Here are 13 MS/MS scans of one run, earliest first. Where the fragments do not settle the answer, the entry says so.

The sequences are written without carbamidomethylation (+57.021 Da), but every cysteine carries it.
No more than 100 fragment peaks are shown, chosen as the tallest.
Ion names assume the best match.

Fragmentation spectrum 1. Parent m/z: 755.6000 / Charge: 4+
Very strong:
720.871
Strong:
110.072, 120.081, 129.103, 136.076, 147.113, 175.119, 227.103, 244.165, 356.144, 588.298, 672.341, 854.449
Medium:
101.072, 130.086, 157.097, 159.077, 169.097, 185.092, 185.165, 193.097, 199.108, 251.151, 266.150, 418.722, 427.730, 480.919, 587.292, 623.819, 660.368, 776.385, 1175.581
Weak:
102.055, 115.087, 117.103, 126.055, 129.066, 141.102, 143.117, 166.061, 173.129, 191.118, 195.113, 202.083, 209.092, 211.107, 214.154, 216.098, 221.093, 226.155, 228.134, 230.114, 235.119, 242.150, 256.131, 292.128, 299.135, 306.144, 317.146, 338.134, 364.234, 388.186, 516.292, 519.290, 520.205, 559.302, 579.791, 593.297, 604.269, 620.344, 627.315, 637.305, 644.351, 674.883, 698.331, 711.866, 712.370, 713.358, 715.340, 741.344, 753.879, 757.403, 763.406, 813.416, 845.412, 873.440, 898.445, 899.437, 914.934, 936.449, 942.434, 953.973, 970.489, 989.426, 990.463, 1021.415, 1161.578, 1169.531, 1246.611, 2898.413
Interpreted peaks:
m/z 101.072: internal GA-28
m/z 102.055: imm(E)
m/z 110.072: imm(H)
m/z 120.081: imm(F)
m/z 129.066: internal GA
m/z 141.102: internal PA-28
m/z 157.097: internal PS-28
m/z 159.077: b2
m/z 169.097: internal PA
m/z 175.119: y1
m/z 185.092: internal PS
m/z 195.113: internal PP
m/z 199.108: internal PE-28
m/z 202.083: internal NS
m/z 209.092: internal PE-18
m/z 216.098: internal GAS
m/z 227.103: internal PE
m/z 230.114: b3
m/z 235.119: internal HP
m/z 256.131: internal APS
m/z 266.150: internal PPA
m/z 299.135: b4-18
m/z 306.144: internal ASF
m/z 317.146: b4
m/z 338.134: internal PEE-18
m/z 356.144: internal PEE
m/z 388.186: b5
m/z 418.722: y8-18^2
m/z 427.730: y8^2
m/z 480.919: y14^3
m/z 519.290: y5
m/z 579.791: y11-17^2
m/z 587.292: internal PPAPSH
m/z 588.298: y11^2
m/z 604.269: b7-18
m/z 620.344: y6
m/z 623.819: y12^2
m/z 672.341: y13^2
m/z 711.866: y14-18^2
m/z 712.370: y14-17^2
m/z 720.871: y14^2
m/z 757.403: y7
m/z 776.385: y15-18^2
m/z 854.449: y8
m/z 898.445: y17^2
m/z 990.463: y19^2
m/z 1021.415: b11-18
m/z 1175.581: y11
m/z 1246.611: y12
Rank 1: TGASASFNSTDPSPEEPPAPSHPHTSSLGR at M+1
Certainty: 0.80
Alternatives: TGASASFN(deam)STDPSPEEPPAPSHPHTSSLGR, probability 0.10
Either deamidation, or the instrument picked a heavier isotope.

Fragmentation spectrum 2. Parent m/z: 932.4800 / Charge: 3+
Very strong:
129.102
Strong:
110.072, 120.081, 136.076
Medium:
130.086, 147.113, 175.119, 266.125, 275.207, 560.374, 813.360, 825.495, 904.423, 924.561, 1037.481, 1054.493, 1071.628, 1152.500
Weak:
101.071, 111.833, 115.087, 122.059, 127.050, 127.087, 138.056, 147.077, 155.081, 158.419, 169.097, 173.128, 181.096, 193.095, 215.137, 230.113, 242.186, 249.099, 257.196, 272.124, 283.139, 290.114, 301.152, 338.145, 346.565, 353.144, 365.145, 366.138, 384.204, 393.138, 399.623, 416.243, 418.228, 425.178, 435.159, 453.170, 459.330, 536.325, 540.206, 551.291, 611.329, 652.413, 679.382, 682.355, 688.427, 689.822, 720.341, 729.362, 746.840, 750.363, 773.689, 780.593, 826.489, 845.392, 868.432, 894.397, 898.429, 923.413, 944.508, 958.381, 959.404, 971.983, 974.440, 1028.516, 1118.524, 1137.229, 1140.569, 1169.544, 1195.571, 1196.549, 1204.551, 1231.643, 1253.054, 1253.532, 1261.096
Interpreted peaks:
m/z 101.071: imm(Q)
m/z 110.072: imm(H)
m/z 120.081: imm(F)
m/z 129.102: y1-18
m/z 130.086: y1-17
m/z 136.076: imm(Y)
m/z 147.113: y1
m/z 230.113: internal QT
m/z 242.186: internal IK
m/z 257.196: y2-18
m/z 266.125: internal HQ
m/z 275.207: y2
m/z 283.139: internal QTA-18
m/z 301.152: internal QTA
m/z 365.145: a4
m/z 384.204: internal FVH
m/z 393.138: b4
m/z 425.178: internal GYGF
m/z 459.330: y4
m/z 536.325: y9^2
m/z 540.206: b5
m/z 560.374: y5
m/z 688.427: y6
m/z 746.840: b13-18^2
m/z 813.360: b14^2
m/z 825.495: y7
m/z 924.561: y8
m/z 1037.481: b9
m/z 1054.493: b18^2
m/z 1071.628: y9
m/z 1118.524: b19^2
m/z 1152.500: b10
m/z 1195.571: b21-18^2
m/z 1204.551: b21^2
m/z 1253.532: b11
m/z 1261.096: b22^2
Rank 1: N(deam)GYGFINRNDTKEDVFVHQTAIKK
Certainty: 0.99
Modifications: deamidation on N1
Elemental formula: C124H191N35O39

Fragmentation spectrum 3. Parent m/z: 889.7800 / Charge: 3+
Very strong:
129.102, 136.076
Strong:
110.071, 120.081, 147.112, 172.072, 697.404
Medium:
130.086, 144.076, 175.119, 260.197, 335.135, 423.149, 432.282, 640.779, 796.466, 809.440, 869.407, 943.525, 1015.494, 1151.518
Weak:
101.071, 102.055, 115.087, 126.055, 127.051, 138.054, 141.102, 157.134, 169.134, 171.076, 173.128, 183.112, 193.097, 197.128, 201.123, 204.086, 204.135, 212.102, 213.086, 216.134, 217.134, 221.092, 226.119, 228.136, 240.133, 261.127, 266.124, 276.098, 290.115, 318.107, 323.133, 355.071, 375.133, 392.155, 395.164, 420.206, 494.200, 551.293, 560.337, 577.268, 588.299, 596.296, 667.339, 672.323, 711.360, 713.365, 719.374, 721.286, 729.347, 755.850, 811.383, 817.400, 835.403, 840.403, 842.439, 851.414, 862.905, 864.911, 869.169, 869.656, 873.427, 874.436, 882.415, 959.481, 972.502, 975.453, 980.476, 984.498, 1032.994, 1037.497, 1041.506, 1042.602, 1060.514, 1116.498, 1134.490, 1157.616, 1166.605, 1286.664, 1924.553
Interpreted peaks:
m/z 101.071: imm(Q)
m/z 102.055: imm(E)
m/z 110.071: imm(H)
m/z 120.081: imm(F)
m/z 129.102: y1-18
m/z 130.086: y1-17
m/z 136.076: imm(Y)
m/z 144.076: a2
m/z 147.112: y1
m/z 172.072: b2
m/z 193.097: internal GY-28
m/z 221.092: internal GY
m/z 228.136: internal IN
m/z 260.197: y2
m/z 266.124: internal HQ
m/z 318.107: b3-17
m/z 335.135: b3
m/z 375.133: b4-17
m/z 392.155: b4
m/z 432.282: y4
m/z 560.337: y5
m/z 697.404: y6
m/z 796.466: y7
m/z 943.525: y8
m/z 1042.602: y9
m/z 1134.490: b10-17
m/z 1151.518: b10
m/z 1157.616: y10
m/z 1166.605: y20^2
m/z 1286.664: y11
Rank 1: NGYGFINRNDTKEDVFVHQTAIK at M+1
Certainty: 0.85
Alternatives: none of these, probability 0.15
Modifications: none
Elemental formula: C118H180N34O37

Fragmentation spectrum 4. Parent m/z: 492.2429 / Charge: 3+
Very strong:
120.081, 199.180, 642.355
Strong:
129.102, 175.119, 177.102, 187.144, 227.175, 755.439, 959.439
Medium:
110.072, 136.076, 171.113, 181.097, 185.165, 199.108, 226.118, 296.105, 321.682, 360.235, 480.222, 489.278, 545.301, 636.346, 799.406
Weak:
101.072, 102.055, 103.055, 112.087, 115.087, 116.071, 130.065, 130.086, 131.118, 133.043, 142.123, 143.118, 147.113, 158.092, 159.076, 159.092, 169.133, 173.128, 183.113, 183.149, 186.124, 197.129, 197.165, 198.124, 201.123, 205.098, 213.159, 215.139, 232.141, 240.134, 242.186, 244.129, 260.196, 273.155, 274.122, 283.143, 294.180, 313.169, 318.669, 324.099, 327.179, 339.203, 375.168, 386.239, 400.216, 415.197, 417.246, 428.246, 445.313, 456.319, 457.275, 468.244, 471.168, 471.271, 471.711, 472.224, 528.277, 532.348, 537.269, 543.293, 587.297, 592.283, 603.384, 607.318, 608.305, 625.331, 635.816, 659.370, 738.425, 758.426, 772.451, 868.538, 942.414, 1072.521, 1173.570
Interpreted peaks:
m/z 102.055: imm(E)
m/z 112.087: imm(R-17)
m/z 120.081: imm(F)
m/z 133.043: imm(C(cam))
m/z 136.076: imm(Y)
m/z 158.092: y1-17
m/z 175.119: y1
m/z 177.102: a2
m/z 205.098: b2
m/z 232.141: y2
m/z 360.235: y3
m/z 375.168: internal TIC
m/z 471.168: internal CYF
m/z 471.271: y4-18
m/z 471.711: y7-17^2
m/z 472.224: internal PTIC
m/z 480.222: y7^2
m/z 489.278: y4
m/z 635.816: y10^2
m/z 636.346: y5
m/z 799.406: y6
m/z 942.414: y7-17
m/z 959.439: y7
m/z 1072.521: y8
m/z 1173.570: y9
Rank 1: GFPTICYFEKGR
Certainty: 0.99
Modifications: only the fixed ones
Elemental formula: C68H99N17O18S

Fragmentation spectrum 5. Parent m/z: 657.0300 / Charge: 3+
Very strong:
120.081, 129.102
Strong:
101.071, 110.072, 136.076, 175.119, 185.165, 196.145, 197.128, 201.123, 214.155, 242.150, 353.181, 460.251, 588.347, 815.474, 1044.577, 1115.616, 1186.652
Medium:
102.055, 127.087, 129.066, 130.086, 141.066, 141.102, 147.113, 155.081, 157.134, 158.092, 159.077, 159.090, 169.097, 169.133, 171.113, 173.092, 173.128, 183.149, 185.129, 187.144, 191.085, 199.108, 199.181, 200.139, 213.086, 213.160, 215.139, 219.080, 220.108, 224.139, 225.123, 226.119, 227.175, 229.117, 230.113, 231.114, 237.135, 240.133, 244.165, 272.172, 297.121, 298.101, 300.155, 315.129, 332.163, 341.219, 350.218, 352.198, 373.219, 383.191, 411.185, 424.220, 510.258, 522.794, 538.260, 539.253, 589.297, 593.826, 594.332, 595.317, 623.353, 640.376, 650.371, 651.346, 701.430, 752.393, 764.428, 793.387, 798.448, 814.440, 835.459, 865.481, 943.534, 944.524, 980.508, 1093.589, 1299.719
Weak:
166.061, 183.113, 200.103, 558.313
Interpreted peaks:
m/z 101.071: a1
m/z 158.092: y1-17
m/z 175.119: y1
m/z 214.155: a2
m/z 224.139: b2-18
m/z 225.123: b2-17
m/z 242.150: b2
m/z 300.155: internal ADI
m/z 315.129: internal QAD
m/z 352.198: b3-18
m/z 353.181: b3-17
m/z 373.219: y3
m/z 424.220: b4-17
m/z 460.251: y4
m/z 522.794: y9^2
m/z 538.260: b5-18
m/z 558.313: y10^2
m/z 588.347: y5
m/z 593.826: y11^2
m/z 594.332: y11^2+i
m/z 650.371: y12^2
m/z 651.346: b6-18
m/z 701.430: y6
m/z 764.428: y14^2
m/z 798.448: b15^2
m/z 815.474: y7
m/z 835.459: b8-18
m/z 943.534: y8
m/z 1044.577: y9
m/z 1115.616: y10
m/z 1186.652: y11
Rank 1: QLQADILAATQNLKSPTR at M+1
Certainty: 0.90
Modifications: none
Elemental formula: C84H146N26O28

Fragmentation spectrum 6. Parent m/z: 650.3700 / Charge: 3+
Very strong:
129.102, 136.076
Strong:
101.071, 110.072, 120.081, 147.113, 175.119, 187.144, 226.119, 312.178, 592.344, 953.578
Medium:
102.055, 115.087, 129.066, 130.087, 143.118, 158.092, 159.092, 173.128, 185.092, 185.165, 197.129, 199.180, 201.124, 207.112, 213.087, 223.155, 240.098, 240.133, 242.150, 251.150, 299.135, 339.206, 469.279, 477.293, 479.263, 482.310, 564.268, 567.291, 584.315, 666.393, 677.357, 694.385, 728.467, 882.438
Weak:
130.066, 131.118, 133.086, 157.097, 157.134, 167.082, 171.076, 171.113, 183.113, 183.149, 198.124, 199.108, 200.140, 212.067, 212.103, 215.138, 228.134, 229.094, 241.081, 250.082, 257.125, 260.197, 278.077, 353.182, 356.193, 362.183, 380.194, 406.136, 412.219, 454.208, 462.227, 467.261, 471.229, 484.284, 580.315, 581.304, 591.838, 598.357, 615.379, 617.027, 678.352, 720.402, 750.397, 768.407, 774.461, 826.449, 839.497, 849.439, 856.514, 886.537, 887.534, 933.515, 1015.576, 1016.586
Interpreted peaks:
m/z 101.071: imm(Q)
m/z 129.102: y1-18
m/z 130.087: y1-17
m/z 147.113: y1
m/z 187.144: y3^2
m/z 212.067: b2-17
m/z 229.094: b2
m/z 260.197: y2
m/z 299.135: internal PSN
m/z 356.193: internal LQN
m/z 412.219: internal LPSN
m/z 454.208: b4-17
m/z 467.261: internal PQLQ
m/z 469.279: internal LQNL
m/z 471.229: b4
m/z 477.293: y8^2
m/z 567.291: b5-17
m/z 581.304: internal PQLQN
m/z 584.315: b5
m/z 598.357: y5-17
m/z 615.379: y5
m/z 694.385: internal PQLQNL
m/z 728.467: y6
m/z 768.407: b7
m/z 839.497: y7-17
m/z 882.438: b8
m/z 953.578: y8
Rank 1: NNNKLPSNLPQLQNLIK at M+1
Certainty: 0.90
Modifications: none
Elemental formula: C85H146N26O26

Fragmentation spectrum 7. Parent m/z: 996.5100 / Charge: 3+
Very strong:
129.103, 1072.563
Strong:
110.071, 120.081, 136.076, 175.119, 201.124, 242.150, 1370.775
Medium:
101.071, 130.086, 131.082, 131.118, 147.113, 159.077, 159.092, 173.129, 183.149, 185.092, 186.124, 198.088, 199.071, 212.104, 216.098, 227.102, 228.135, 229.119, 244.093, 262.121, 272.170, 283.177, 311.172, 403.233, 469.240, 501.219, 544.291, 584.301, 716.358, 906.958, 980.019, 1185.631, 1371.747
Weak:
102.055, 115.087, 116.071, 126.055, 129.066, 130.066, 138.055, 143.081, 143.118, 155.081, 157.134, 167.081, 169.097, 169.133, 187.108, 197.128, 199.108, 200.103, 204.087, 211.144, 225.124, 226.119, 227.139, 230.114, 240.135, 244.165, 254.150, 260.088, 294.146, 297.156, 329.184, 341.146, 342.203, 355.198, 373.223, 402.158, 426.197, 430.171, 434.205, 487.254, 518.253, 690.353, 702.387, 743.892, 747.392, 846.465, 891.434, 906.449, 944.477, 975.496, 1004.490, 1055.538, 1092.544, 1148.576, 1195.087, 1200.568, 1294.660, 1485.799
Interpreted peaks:
m/z 101.071: imm(Q)
m/z 102.055: imm(E)
m/z 131.082: a2
m/z 159.077: b2
m/z 159.092: imm(W)
m/z 175.119: y1
m/z 244.165: a3
m/z 254.150: b3-18
m/z 311.172: internal LQS-18
m/z 329.184: internal LQS
m/z 403.233: y3
m/z 430.171: internal NEW
m/z 469.240: b5-18
m/z 487.254: b5
m/z 518.253: y4
m/z 747.392: y6
m/z 846.465: y7
m/z 975.496: y8
m/z 1055.538: y9-17
m/z 1072.563: y9
m/z 1185.631: y10
m/z 1370.775: y12
m/z 1485.799: y13
Rank 1: SALQSINEWAAQTTDGKLPEVTKDVER at M+1
Certainty: 0.75
Alternatives: SALQSINEWAAQ(deam)TTDGKLPEVTKDVER, probability 0.15
Either deamidation, or the instrument picked a heavier isotope.

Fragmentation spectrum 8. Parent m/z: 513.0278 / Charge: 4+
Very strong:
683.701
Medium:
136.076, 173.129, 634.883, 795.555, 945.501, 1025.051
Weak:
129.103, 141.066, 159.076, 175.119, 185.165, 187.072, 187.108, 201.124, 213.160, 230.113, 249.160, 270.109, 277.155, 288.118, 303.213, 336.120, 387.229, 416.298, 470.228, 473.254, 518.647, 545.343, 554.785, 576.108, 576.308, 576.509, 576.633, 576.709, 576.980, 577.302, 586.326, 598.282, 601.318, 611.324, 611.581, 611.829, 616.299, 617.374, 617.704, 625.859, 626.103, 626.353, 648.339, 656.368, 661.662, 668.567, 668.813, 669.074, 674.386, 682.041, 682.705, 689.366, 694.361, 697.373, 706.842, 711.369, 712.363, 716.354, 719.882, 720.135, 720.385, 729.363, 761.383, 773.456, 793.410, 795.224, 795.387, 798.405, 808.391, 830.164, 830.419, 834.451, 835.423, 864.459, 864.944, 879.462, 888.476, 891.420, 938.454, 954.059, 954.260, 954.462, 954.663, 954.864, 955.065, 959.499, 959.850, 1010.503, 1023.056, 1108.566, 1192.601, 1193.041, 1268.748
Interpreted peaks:
m/z 136.076: imm(Y)
m/z 173.129: a2
m/z 175.119: y1
m/z 201.124: b2
m/z 270.109: internal GET-18
m/z 288.118: internal GET
m/z 303.213: y2
m/z 336.120: internal YGD
m/z 387.229: y6^2
m/z 416.298: y3
m/z 470.228: b5-18
m/z 473.254: y8^2
m/z 545.343: y4
m/z 554.785: y9^2
m/z 598.282: b6-18
m/z 611.324: y10^2
m/z 616.299: b6
m/z 656.368: y5-18
m/z 674.386: y5
m/z 683.701: prec^3
m/z 711.369: b7-18
m/z 773.456: y6
m/z 888.476: y7
m/z 945.501: y8
m/z 1025.051: prec^2
m/z 1108.566: y9
Rank 1: SLGETQLVLYGDVEELKR
Certainty: 0.99
Modifications: none
Elemental formula: C90H149N23O31

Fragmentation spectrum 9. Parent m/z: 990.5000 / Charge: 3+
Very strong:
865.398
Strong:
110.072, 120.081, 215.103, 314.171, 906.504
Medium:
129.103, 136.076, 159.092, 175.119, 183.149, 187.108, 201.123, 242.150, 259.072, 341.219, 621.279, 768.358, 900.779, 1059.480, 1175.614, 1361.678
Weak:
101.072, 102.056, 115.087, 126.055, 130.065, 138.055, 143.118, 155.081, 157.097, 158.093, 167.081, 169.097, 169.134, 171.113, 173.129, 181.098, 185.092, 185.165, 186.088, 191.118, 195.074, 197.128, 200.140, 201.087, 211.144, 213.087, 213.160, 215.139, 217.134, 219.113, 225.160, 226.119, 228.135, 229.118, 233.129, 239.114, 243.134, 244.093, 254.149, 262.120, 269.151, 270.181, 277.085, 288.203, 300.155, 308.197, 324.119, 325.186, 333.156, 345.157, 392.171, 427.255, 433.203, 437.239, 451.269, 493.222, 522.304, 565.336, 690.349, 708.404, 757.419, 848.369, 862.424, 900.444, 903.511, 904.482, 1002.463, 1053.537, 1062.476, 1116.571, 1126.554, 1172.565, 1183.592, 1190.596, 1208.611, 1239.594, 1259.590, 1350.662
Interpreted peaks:
m/z 102.056: imm(E)
m/z 110.072: imm(H)
m/z 120.081: imm(F)
m/z 129.103: a2
m/z 157.097: b2
m/z 158.093: y1-17
m/z 159.092: imm(W)
m/z 175.119: y1
m/z 270.181: b3
m/z 308.197: internal LPP
m/z 392.171: y3
m/z 433.203: y8^2
m/z 437.239: internal PPLE
m/z 493.222: y4
m/z 565.336: internal PPLEK
m/z 621.279: y6
m/z 690.349: b12-17^2
m/z 768.358: y7
m/z 848.369: y8-17
m/z 865.398: y8
m/z 1002.463: y9
m/z 1059.480: y10
m/z 1172.565: y11
m/z 1259.590: y12
m/z 1350.662: y25^2
Rank 1: VGLPPLEKFN(deam)NWGGSLSLGHPFGATGCR
Certainty: 0.35
Alternatives: VGLPPLEKFNN(deam)WGGSLSLGHPFGATGCR, probability 0.30; VGLPPLEKFNNWGGSLSLGHPFGATGCR at M+1, probability 0.25

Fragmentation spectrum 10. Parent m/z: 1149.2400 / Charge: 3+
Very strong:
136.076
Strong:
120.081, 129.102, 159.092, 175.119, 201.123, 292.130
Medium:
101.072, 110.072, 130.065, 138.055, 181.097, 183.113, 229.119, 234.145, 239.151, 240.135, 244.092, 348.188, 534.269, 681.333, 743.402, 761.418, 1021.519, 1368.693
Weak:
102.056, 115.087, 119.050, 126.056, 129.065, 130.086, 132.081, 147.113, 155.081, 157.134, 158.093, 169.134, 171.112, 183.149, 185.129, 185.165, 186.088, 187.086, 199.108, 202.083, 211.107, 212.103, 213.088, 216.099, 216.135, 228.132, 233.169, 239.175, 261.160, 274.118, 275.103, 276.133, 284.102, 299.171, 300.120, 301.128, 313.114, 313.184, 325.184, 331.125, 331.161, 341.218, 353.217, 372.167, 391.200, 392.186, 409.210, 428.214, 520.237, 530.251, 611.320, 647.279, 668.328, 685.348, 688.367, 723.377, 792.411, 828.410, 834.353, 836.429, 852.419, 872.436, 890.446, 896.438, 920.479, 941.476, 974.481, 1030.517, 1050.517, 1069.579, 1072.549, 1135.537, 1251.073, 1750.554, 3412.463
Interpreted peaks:
m/z 101.072: imm(Q)
m/z 102.056: a1
m/z 120.081: imm(F)
m/z 129.102: y1-18
m/z 130.086: y1-17
m/z 136.076: imm(Y)
m/z 147.113: y1
m/z 157.134: internal AL-28
m/z 158.093: internal NA-28
m/z 159.092: imm(W)
m/z 171.112: internal TP-28
m/z 181.097: internal TP-18
m/z 185.129: internal AL
m/z 186.088: internal NA
m/z 199.108: internal TP
m/z 201.123: a2
m/z 202.083: internal NS
m/z 211.107: b2-18
m/z 216.099: internal NE-28
m/z 216.135: y2-18
m/z 229.119: b2
m/z 234.145: y2
m/z 244.092: internal NE
m/z 261.160: internal LF
m/z 274.118: internal SW
m/z 292.130: internal YQ
m/z 299.171: internal NAL
m/z 300.120: internal PSD
m/z 301.128: internal WN
m/z 313.114: internal NES-18
m/z 331.125: internal NES
m/z 331.161: y3-17
m/z 348.188: y3
m/z 372.167: internal WNA
m/z 391.200: internal VYQ
m/z 392.186: b3
m/z 428.214: internal PSDK
m/z 520.237: b4
m/z 534.269: y4
m/z 681.333: y5
m/z 688.367: internal PSDKLF
m/z 743.402: b6-18
m/z 761.418: b6
m/z 828.410: y6
m/z 872.436: b7-18
m/z 890.446: b7
m/z 896.438: b15^2
m/z 941.476: y7
m/z 974.481: b8-17
m/z 1030.517: b18-17^2
m/z 1069.579: y8
m/z 1072.549: b9-18
m/z 1368.693: y11
Rank 1: EVYQKIETVNESWNALATPSDKLFFWNSK at M+1
Certainty: 0.50
Alternatives: EVYQKIETVNESWN(deam)ALATPSDKLFFWNSK, probability 0.30; EVYQKIETVN(deam)ESWNALATPSDKLFFWNSK, probability 0.05

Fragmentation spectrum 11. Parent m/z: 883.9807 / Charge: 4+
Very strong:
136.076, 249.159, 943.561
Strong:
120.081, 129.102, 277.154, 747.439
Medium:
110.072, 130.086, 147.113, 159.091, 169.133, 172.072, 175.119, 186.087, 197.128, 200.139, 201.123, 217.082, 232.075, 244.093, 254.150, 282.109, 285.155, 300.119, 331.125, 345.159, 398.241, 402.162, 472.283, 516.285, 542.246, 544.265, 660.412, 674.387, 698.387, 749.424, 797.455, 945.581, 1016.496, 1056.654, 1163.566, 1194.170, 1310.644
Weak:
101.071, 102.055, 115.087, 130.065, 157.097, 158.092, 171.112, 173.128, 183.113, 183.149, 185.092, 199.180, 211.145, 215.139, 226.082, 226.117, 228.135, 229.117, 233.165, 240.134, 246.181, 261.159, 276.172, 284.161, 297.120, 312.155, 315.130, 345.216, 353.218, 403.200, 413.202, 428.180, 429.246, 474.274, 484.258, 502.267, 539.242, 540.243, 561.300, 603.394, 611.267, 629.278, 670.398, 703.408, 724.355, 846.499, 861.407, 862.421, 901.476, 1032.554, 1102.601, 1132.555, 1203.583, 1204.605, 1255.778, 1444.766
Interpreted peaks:
m/z 102.055: imm(E)
m/z 120.081: imm(F)
m/z 129.102: y1-18
m/z 130.086: y1-17
m/z 136.076: imm(Y)
m/z 147.113: y1
m/z 240.134: internal AAP
m/z 246.181: y2
m/z 249.159: a2
m/z 277.154: b2
m/z 282.109: internal PSD-18
m/z 284.161: internal PVS
m/z 285.155: internal IGN
m/z 297.120: internal ENA-18
m/z 300.119: internal PSD
m/z 315.130: internal ENA
m/z 331.125: internal SEN
m/z 398.241: internal IGNL
m/z 402.162: internal SENA
m/z 413.202: internal PSDL
m/z 429.246: b4-18
m/z 472.283: y9^2
m/z 542.246: internal PSDLE
m/z 561.300: b5
m/z 603.394: y5
m/z 629.278: internal PSDLES
m/z 660.412: y6
m/z 674.387: b6
m/z 747.439: y7
m/z 846.499: y8
m/z 943.561: y9
m/z 1056.654: y10
m/z 1194.170: y22^2
m/z 1255.778: y12
Rank 1: LYIGNLSENAAPSDLESIFKDAKIPVSGPFLVK
Certainty: 0.90
Modifications: none
Elemental formula: C163H258N38O49

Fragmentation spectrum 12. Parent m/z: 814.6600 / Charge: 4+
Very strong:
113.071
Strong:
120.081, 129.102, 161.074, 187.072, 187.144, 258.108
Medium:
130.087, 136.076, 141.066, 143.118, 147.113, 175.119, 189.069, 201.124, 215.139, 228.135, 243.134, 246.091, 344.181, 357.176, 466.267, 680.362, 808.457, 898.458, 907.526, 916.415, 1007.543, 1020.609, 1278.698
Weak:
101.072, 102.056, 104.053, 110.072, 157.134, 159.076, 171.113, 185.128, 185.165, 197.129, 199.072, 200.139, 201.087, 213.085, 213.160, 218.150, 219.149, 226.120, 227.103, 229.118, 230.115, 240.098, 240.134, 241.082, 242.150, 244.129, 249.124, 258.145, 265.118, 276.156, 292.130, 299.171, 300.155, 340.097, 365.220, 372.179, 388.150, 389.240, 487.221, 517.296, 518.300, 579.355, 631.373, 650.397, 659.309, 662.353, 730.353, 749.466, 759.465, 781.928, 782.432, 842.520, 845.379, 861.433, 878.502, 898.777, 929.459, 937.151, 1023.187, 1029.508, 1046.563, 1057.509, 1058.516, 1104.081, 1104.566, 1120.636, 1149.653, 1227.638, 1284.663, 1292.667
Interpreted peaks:
m/z 101.072: imm(Q)
m/z 102.056: imm(E)
m/z 104.053: imm(M)
m/z 120.081: imm(F)
m/z 129.102: y1-18
m/z 130.087: y1-17
m/z 136.076: imm(Y)
m/z 147.113: y1
m/z 161.074: a2
m/z 189.069: b2
m/z 240.098: internal GEA-18
m/z 246.091: b3
m/z 258.108: internal GEA
m/z 258.145: y2-18
m/z 276.156: y2
m/z 299.171: internal AVQ
m/z 300.155: internal EAV
m/z 357.176: internal VQE
m/z 372.179: internal IEE
m/z 389.240: y3
m/z 517.296: y4
m/z 518.300: y4+i
m/z 662.353: y5-18
m/z 680.362: y5
m/z 808.457: y6
m/z 907.526: y7
m/z 937.151: y23^3
m/z 1020.609: y8
m/z 1046.563: y17^2
m/z 1104.081: y18^2
m/z 1149.653: y9
m/z 1278.698: y10
Rank 1: GMGEAVQEFVDKEEKDAIEELVKYQLEK at M+1
Certainty: 0.90
Modifications: none
Elemental formula: C143H228N34O50S

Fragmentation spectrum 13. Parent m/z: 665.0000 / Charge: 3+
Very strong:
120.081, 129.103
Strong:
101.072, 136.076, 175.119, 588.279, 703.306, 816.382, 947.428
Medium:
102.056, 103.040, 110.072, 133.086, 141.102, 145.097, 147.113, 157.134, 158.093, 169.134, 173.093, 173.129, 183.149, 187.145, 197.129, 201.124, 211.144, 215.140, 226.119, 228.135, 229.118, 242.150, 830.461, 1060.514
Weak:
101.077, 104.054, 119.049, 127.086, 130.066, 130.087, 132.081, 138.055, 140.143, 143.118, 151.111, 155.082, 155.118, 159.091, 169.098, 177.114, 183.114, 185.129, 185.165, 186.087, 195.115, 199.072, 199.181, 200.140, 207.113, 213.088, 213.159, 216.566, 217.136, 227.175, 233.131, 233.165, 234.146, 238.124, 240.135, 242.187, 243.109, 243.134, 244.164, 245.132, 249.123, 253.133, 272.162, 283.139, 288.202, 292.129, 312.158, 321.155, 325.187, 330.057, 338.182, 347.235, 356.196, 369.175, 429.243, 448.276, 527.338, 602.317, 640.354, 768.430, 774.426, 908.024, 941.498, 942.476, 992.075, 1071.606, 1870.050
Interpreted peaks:
m/z 101.072: imm(Q)
m/z 104.054: imm(M)
m/z 136.076: imm(Y)
m/z 145.097: a2
m/z 155.082: b2-18
m/z 158.093: y1-17
m/z 173.093: b2
m/z 175.119: y1
m/z 272.162: internal SLA
m/z 283.139: b3-18
m/z 321.155: y2-17
m/z 338.182: y2
m/z 588.279: y4
m/z 602.317: b6
m/z 703.306: y5
m/z 768.430: b8-18
m/z 816.382: y6
m/z 947.428: y7
m/z 1060.514: y8
Rank 1: TAQLTSLAM(ox)LMLDSYYR
Certainty: 0.99
Modifications: oxidation on M9
Elemental formula: C87H141N21O28S2

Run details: The sample was prepared from Homo sapiens. Sample conditions: material: fibroblast cells; treatment: interleukin 1-beta; extract: nuclear protein fraction; method: data-dependent LC-MS/MS, Q Exactive, label-free. Enzyme used for proteolysis: trypsin. The data were collected using HCD fragmentation.